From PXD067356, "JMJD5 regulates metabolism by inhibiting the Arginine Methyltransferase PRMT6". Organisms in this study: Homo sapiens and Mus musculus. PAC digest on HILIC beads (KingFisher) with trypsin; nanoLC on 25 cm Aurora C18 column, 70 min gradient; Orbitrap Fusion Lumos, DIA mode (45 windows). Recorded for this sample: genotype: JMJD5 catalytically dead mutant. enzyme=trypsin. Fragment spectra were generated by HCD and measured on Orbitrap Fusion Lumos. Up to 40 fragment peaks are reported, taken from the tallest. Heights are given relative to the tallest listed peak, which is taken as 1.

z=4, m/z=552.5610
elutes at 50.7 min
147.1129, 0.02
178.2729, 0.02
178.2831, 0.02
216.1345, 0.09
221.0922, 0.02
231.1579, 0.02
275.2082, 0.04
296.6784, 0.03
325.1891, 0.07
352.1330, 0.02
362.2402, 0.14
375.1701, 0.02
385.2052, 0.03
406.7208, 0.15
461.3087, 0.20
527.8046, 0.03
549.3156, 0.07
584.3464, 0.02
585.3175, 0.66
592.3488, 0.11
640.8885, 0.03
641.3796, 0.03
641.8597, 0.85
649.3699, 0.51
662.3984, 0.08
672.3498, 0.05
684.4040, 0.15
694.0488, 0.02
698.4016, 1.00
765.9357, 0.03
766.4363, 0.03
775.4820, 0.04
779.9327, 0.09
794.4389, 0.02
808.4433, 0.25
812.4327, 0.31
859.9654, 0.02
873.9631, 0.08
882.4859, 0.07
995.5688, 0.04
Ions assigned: y1 (147.1129); y2 (275.2082); y3 (362.2402); y4 (461.3087); y4^2 (231.1579); y5 (592.3488); y5^2 (296.6784); y6 (649.3699); y6^2 (325.1891); y7 (812.4327); y7^2 (406.7208); b9^2 (527.8046); b10^2 (585.3175); b11^2 (641.8597); b12^2 (698.4016); b13^2 (779.9327); b14^2 (808.4433); b15^2 (873.9631); internal SK (216.1345); internal YG (221.0922); internal YGM (352.1330); internal GMVS (375.1701)
Best candidate: DESIRLRALDLLYGMVSKK
How sure: 99%
Mods: none
Precursor error: +0.2 ppm
Explained intensity: 86%
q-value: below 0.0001
Neutral mass: 2206.215 Da
Order not fixed by the main ion series: D1-L9